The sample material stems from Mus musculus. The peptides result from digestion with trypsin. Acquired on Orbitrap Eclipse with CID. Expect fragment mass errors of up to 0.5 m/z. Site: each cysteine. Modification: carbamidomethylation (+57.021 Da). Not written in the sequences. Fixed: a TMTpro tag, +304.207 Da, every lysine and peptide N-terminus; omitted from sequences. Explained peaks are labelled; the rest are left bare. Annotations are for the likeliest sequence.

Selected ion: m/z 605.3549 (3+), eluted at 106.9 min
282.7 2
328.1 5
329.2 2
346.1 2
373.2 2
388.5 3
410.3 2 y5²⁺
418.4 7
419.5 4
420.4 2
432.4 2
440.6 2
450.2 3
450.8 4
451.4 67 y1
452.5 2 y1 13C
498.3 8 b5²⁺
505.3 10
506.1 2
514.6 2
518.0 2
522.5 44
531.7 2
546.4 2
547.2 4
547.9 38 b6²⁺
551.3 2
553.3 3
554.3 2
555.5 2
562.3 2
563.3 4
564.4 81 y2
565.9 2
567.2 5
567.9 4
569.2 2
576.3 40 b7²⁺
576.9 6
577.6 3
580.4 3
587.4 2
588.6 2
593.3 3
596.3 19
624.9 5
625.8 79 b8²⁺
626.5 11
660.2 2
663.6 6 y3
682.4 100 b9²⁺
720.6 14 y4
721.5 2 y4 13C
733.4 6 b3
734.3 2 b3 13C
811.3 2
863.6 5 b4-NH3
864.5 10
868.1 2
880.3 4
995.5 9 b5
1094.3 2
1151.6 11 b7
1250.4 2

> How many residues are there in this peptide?
It has 10 residues.

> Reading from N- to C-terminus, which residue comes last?
Lysine, K.

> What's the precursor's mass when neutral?
The value is 1813.043 Da, the product of (m/z − 1.00728) and 3.

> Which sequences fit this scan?
NQWFDVGVIK (confidence 0.99)